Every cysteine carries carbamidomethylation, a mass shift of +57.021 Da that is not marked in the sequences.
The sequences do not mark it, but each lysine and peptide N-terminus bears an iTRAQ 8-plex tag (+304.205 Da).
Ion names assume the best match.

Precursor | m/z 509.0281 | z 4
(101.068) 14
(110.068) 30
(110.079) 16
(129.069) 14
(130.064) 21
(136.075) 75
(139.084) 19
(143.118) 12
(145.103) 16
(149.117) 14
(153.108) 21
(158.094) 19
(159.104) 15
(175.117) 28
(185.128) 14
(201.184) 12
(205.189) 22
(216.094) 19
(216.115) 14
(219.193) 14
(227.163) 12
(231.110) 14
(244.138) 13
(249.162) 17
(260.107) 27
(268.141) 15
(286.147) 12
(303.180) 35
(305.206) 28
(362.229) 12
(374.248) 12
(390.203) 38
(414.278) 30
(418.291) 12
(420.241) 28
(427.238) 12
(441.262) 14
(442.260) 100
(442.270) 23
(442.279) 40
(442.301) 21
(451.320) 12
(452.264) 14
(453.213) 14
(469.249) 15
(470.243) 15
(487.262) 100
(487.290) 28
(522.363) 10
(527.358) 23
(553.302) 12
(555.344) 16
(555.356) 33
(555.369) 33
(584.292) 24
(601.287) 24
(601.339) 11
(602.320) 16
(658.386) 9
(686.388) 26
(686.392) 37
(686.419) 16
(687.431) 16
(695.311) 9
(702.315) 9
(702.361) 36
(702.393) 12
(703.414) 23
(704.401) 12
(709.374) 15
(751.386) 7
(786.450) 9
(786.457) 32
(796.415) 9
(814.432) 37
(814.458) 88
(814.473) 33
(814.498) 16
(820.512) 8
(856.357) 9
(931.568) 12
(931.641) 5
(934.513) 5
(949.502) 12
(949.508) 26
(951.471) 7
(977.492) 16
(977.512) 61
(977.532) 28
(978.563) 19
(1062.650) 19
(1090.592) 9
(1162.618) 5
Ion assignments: 175.117 y1; 303.180 y2; 390.203 y3; 487.262 y4; 244.138 y4^2+; 702.361 y6; 796.415 y14^2+; 442.270 b1; 555.356 b2; 686.392 b3; 814.458 b4; 977.512 b5; 1090.592 b6; 158.094 y1-NH3; 286.147 y2-NH3; 469.249 y4-H2O; 470.243 y4-NH3; 414.278 a1; 527.358 a2; 786.457 a4; 110.068 immonium H; 136.075 immonium Y
Call: HIMQYIAAVTNPSQR [confident, 99%]
PTMs: only the fixed ones
Formula: C82[13C]7H145N26[15N]O25S
Calculated mass: 2032.0831 Da
Precursor mass error: +0.1 ppm
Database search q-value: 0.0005
Protein match: Myosin IG (MYO1G, A0ABI7XAK1)
Position in protein: 113-127
Protein's organism: Felis catus
Observed mass: 2032.083 Da
Order not shown by the fragments: A7-V9, T10-N11

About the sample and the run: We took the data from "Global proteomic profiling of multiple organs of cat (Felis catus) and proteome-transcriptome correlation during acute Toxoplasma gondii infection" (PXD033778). The origin of the sample is Felis catus. Experimental condition: time: 7 days post-infection. Proteins were digested with trypsin. Measurements were performed with TripleTOF 5600 as the instrument.